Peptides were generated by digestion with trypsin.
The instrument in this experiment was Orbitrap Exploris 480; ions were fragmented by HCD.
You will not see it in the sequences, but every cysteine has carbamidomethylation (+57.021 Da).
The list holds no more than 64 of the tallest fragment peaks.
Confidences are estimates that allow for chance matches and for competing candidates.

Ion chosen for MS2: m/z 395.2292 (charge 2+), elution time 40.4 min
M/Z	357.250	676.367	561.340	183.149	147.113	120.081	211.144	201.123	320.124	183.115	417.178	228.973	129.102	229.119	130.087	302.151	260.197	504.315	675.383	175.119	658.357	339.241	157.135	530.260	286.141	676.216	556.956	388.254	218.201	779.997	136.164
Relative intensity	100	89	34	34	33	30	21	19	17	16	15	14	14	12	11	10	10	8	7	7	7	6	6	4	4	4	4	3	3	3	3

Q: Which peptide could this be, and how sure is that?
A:
1) IDGFPIK [0.99]

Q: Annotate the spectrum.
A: 120.081 immonium F | 129.102 y_1-H2O | 130.087 y_1-NH3 | 147.113 y_1 | 183.149 internal PI-CO | 201.123 a_2 | 211.144 internal PI | 229.119 b_2 | 260.197 y_2 | 286.141 b_3 | 302.151 internal GFP | 320.124 internal DGF | 339.241 y_3-H2O | 357.250 y_3 | 417.178 internal DGFP | 504.315 y_4 | 530.260 b_5 | 561.340 y_5 | 658.357 y_6-H2O | 676.367 y_6

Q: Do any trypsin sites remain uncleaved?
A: No missed cleavages.

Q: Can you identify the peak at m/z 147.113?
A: m/z 147.113: y_1, the last residue (K), charge 1+.

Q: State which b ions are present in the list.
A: b2, b3 and b5.

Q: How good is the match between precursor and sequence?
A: The error is +0.8 ppm, given a calculated m/z of 395.2289.